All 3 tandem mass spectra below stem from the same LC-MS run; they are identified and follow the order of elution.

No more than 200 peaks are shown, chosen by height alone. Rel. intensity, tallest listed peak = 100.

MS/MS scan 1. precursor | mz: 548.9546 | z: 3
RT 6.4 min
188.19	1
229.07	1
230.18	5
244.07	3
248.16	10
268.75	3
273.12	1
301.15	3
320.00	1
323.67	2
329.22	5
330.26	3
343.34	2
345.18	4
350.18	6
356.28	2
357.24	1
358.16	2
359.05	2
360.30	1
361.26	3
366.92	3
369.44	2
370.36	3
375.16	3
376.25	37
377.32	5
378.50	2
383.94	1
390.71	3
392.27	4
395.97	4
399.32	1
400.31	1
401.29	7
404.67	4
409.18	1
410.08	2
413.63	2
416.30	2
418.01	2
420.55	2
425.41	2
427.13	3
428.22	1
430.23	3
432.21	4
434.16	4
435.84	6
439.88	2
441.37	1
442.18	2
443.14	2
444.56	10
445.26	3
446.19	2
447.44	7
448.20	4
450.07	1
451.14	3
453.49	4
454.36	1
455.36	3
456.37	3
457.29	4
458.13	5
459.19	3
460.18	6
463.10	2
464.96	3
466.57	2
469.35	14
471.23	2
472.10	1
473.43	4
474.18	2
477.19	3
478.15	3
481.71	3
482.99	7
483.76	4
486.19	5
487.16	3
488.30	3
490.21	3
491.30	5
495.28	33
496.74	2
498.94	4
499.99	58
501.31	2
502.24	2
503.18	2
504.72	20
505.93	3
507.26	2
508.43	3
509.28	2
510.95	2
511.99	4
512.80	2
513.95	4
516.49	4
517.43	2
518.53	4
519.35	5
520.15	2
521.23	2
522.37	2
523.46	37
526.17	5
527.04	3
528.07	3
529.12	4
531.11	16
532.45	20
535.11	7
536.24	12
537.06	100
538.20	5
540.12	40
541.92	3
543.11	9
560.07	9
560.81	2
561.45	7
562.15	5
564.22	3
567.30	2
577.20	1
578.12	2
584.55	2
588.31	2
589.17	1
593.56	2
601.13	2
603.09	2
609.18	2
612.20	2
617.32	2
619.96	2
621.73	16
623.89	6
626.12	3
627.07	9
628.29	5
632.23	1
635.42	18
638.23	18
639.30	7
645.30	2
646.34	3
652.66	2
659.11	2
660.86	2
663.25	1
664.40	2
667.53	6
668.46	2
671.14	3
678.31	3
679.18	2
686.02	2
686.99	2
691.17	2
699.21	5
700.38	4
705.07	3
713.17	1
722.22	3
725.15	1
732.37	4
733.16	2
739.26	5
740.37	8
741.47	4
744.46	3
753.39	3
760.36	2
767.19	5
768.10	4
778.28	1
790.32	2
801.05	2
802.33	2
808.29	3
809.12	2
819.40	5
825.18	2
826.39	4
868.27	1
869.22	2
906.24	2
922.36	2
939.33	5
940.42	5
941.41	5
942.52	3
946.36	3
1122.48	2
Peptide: (+229.16)-VSDGGSSSTDFK(+229.16)
Estimated probability: 99%
Modified residues: a TMT 6/10/11-plex tag on the N-terminus and a TMT 6/10/11-plex tag on K12 | Error: +0.7 ppm | Share of listed intensity explained: 24% | Bonds covered: 10 of 11 | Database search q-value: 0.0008 | Organism: Homo sapiens | Order not shown by the fragments: none
Peaks accounted for: y1+ 376.25 | y2+ 523.46 | y3+ 638.23 | y4+ 739.26 | y5+ 826.39 | b1+ 329.22 | b2+ 416.30 | b3+ 531.11 | b5+ 645.30 | b6+ 732.37 | b7+ 819.40 | b9++ 504.72 | b10+ 1122.48 | b11++ 635.42 | b8-H2O++ 444.56 | b9-H2O++ 495.28 | b5-H2O+ or b11-NH3++ 627.07 | precursor-H2O+++ 543.11 | y1+ isotope 377.32 | y3+ isotope 639.30

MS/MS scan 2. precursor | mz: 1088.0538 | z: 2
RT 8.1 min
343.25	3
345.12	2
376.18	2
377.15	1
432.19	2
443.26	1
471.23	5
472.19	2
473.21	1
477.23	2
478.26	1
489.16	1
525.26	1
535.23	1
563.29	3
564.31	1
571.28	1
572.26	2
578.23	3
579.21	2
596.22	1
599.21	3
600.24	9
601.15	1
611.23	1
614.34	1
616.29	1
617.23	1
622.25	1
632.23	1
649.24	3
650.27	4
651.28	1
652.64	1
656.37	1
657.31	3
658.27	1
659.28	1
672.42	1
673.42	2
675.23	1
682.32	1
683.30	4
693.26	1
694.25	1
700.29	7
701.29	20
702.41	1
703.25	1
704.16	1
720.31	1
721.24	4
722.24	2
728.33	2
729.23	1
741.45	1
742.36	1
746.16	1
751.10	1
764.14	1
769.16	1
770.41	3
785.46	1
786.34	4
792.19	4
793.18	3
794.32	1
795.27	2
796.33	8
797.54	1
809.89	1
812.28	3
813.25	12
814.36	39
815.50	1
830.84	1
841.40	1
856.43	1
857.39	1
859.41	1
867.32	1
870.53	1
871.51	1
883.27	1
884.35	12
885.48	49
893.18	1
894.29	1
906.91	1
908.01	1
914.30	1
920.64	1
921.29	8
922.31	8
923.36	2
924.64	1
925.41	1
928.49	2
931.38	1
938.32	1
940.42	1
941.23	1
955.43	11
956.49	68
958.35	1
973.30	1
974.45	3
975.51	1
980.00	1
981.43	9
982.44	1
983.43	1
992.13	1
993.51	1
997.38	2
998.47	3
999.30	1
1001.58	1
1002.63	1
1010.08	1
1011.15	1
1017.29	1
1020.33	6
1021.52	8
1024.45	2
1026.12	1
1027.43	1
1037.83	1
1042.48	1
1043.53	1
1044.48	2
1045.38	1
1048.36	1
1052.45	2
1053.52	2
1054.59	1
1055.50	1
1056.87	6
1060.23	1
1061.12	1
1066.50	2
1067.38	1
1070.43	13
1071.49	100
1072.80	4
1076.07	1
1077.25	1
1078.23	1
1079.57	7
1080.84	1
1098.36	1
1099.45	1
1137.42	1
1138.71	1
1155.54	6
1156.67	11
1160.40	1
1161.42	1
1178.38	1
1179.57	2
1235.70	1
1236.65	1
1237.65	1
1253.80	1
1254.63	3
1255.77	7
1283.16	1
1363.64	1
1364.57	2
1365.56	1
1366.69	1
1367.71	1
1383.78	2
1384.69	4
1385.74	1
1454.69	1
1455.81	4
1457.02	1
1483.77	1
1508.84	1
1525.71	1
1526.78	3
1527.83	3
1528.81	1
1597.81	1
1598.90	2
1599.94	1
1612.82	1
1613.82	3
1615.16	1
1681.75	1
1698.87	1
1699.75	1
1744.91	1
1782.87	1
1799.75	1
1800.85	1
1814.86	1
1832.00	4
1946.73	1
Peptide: (+229.16)-DSMSAAEVGTGQYATTK(+229.16)
Estimated probability: 90%
Modified residues: a TMT 6/10/11-plex tag on the N-terminus and a TMT 6/10/11-plex tag on K17 | Error: -0.0 ppm | Share of listed intensity explained: 11% | Bonds covered: 13 of 16 | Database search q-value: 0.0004 | Order not shown by the fragments: S2-M3, G9-T10, G11-Q12
Peaks accounted for: y1+ 376.18 | y2+ 477.23 | y3+ 578.23 | y4+ 649.24 | y5+ 812.28 | y7+ 997.38 | y9+ 1155.54 | y10+ 1254.63 | b1+ 345.12 | b3+ 563.29 | b4+ 650.27 | b5+ 721.24 | b6+ 792.19 | b7+ 921.29 | b8+ 1020.33 | b13+ 1526.78 | y5-NH3+ 795.27 | y11-H2O++ 683.30 | y1+ isotope 377.15 | y2+ isotope 478.26 | b3+ isotope 564.31 | y3+ isotope 579.21 | b4+ isotope 651.28 | b5+ isotope 722.24 | b13+ isotope 1527.83

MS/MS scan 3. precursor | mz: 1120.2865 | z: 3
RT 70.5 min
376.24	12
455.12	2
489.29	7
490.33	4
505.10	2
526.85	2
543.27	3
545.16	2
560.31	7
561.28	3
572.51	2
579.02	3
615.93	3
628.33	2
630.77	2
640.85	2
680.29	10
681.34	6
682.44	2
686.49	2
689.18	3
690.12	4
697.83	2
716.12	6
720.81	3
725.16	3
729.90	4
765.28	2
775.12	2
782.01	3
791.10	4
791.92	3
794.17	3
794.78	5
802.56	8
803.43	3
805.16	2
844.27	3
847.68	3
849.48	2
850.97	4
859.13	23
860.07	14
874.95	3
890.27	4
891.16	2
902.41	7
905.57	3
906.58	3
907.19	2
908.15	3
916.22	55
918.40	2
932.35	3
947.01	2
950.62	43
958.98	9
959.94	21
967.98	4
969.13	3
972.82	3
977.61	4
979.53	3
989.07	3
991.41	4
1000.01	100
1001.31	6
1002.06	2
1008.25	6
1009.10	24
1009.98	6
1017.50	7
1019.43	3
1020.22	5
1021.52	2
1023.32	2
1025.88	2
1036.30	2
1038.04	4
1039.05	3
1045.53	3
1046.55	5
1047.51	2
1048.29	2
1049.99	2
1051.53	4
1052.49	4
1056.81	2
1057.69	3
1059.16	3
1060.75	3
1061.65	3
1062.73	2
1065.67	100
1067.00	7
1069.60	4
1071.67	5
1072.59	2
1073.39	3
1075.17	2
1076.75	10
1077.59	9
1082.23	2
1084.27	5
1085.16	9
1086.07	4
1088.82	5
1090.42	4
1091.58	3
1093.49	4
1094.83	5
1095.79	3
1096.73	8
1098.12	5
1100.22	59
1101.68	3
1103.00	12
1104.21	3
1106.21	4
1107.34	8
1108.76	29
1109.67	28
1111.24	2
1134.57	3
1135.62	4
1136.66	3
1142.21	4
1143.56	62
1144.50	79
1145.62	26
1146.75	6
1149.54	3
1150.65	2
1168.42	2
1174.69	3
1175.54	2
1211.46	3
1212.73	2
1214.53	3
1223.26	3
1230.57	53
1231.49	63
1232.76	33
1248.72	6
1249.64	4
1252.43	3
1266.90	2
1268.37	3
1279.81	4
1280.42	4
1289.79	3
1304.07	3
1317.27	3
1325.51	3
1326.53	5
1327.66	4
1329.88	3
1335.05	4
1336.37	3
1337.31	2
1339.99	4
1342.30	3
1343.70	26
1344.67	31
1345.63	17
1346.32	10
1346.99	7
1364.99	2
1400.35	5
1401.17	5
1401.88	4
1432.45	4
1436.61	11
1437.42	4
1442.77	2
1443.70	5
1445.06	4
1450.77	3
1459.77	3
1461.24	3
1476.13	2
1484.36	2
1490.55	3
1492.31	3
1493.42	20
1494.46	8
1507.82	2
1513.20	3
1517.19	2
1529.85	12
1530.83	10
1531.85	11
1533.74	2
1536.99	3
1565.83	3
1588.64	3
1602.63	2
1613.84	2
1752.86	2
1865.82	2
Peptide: (+229.16)-ISLHPIEDNPIEEISVLSPEDLEAIK(+229.16)
Estimated probability: 99%
Modified residues: a TMT 6/10/11-plex tag on the N-terminus and a TMT 6/10/11-plex tag on K26 | Error: +1.5 ppm | Share of listed intensity explained: 28% | Bonds covered: 13 of 25 | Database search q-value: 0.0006 | Organism: Homo sapiens | Order not shown by the fragments: I1-H4, P5-D8, N9-E13, E20-D21, L22-E23
Peaks accounted for: y1+ 376.24 | y2+ 489.29 | y3+ 560.31 | y5+ 802.56 | y7+ 1046.55 | y8+ 1143.56 | y9+ 1230.57 | y10+ 1343.70 | y11+ 1442.77 | y12+ 1529.85 | b4+ 680.29 | b8+ 1134.57 | b13++ 859.13 | b15++ 958.98 | b18++ 1108.76 | b9-NH3+ 1231.49 | b16-H2O++ or b16-NH3++ 1000.01 | y3+ isotope 561.28 | b4+ isotope 681.34 | y5+ isotope 803.43 | y7+ isotope 1047.51 | y12+ isotope 1530.83

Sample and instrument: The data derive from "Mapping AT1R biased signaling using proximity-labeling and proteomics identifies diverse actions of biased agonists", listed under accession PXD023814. Derived from Homo sapiens. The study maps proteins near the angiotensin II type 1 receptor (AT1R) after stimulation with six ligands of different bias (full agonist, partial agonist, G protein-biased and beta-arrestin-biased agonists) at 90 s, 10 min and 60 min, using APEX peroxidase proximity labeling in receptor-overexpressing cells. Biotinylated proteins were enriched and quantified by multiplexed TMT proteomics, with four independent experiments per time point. Sample conditions: material: cells (streptavidin-enriched proximity-labeled proteins); genotype: doxycycline-inducible AT1R-APEX overexpression; extract: biotin-streptavidin enrichment; method: TMT multiplexed labeling, Orbitrap. The protease here was trypsin. The fragmentation method was CID. Fragment m/z values are accurate only to about 0.5.